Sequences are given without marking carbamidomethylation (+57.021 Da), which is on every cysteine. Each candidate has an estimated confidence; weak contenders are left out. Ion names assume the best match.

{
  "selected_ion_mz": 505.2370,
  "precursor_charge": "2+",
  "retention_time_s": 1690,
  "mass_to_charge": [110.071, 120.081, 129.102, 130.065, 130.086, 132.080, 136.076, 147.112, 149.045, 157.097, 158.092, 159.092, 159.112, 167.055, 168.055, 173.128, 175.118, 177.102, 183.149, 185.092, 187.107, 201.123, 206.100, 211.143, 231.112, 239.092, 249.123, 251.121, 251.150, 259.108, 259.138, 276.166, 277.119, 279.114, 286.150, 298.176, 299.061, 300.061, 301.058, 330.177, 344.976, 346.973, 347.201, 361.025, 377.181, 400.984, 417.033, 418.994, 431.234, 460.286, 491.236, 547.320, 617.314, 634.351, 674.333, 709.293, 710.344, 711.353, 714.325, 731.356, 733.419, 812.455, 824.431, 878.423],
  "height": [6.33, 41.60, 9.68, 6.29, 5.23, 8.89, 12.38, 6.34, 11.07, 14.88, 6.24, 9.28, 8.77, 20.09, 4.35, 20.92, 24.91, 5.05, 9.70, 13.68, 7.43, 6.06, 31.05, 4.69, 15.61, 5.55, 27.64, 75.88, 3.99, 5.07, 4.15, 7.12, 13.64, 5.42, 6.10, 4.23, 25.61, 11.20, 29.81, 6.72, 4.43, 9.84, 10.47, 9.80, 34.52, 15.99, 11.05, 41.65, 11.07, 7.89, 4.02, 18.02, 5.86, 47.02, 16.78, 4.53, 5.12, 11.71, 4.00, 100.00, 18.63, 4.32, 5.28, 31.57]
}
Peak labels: 175.118 y1 +R; 431.234 y3 +QQ; 617.314 y4 +W; 674.333 y5 +G; 731.356 y6 +G; 878.423 y7 +F; 279.114 b2 +MF; 158.092 y1-NH3; 286.150 y2-NH3; 714.325 y6-NH3; 251.121 a2; 120.081 imm F; 159.092 imm W
Candidate: MFGGWQQR 0.99
Error: -0.5 ppm | Intensity explained: 35% | Bond coverage: 6 of 7 | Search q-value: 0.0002 | Precursor neutral mass: 1008.459 Da | Residues whose order the peaks leave open: none

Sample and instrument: Digestion enzyme: trypsin. Instrument: Q Exactive; fragmentation: HCD.